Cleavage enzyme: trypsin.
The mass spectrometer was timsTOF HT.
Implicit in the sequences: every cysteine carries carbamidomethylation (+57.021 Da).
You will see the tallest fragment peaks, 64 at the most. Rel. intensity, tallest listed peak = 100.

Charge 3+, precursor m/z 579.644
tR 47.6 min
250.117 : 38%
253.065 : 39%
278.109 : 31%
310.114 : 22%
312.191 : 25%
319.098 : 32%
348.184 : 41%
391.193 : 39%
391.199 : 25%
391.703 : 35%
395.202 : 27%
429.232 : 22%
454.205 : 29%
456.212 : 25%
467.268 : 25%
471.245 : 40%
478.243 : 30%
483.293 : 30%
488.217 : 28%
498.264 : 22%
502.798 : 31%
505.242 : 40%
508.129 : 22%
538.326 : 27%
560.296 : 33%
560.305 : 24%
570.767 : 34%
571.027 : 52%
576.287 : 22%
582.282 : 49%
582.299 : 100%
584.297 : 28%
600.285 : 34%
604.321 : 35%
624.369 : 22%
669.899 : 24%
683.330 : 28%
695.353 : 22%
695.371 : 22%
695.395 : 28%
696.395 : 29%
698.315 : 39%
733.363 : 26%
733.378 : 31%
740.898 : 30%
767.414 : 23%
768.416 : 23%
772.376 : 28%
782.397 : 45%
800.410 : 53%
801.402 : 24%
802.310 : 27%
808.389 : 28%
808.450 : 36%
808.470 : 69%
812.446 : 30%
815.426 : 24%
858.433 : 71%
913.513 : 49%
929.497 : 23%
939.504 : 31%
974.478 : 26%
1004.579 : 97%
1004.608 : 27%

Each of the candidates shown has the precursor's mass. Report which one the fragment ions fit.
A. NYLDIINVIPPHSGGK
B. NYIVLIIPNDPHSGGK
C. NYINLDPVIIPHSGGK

The peptide is NYINLDPVIIPHSGGK (C). Compare the matched b and y ions: 6 for A, 6 for B and 13 for C.

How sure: very high, 99%
Peak identities:
250.12 a2
278.11 b2
348.18 y4
391.20 b3
488.22 b4-NH3
502.80 y10++
505.24 b4
560.31 y11++
582.30 y6
695.37 b12++
695.40 y7
733.36 b6
767.41 b14++
808.47 y8
1004.58 y10